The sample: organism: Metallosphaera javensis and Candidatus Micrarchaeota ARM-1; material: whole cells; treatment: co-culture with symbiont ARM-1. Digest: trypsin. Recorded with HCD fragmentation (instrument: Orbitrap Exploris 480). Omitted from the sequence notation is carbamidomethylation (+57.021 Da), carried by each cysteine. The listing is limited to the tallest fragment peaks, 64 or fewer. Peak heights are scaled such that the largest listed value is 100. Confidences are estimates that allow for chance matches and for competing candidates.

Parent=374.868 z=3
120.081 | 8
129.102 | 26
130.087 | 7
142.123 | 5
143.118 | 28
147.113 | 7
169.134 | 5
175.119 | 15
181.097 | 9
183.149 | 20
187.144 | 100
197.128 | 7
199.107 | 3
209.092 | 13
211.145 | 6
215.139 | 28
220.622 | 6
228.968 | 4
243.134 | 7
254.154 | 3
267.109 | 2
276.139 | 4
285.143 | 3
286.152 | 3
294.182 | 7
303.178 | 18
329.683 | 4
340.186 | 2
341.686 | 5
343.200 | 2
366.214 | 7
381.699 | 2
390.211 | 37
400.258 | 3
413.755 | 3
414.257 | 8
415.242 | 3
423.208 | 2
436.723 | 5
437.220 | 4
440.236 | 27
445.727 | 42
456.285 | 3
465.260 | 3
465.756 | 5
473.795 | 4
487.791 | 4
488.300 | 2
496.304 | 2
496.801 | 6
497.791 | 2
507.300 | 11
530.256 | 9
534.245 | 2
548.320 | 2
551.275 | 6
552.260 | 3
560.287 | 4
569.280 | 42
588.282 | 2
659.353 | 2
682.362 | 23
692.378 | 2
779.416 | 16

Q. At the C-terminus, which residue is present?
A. R, that is, arginine.

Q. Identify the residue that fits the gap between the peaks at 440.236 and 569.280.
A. With a residue mass of 129.043, glutamate (E) matches the gap of 129.044.

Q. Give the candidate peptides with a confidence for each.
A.
#1 TIEPIEHQR	99%

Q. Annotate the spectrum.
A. 175.119 y1, 303.178 y2, 440.236 y3, 220.622 y3++, 569.280 y4, 285.143 y4++, 682.362 y5, 341.686 y5++, 779.416 y6, 390.211 y6++, 215.139 b2, 286.152 y2-NH3, 423.208 y3-NH3, 276.139 y4-H2O++, 381.699 y6-NH3++, 445.727 y7-H2O++, 197.128 b2-H2O, 187.144 a2, 183.149 internal PI-CO, 211.145 internal PI, 243.134 internal IE, 267.109 internal EH, 340.186 internal IEP

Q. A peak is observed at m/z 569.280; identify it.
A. Ion y4 is the peak at m/z 569.280: the last 4 residues (EHQR), charge 1+.

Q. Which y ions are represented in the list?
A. y1, y2, y3, y4, y5 and y6.

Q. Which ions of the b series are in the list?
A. b2.

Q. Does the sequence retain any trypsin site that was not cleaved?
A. No, none.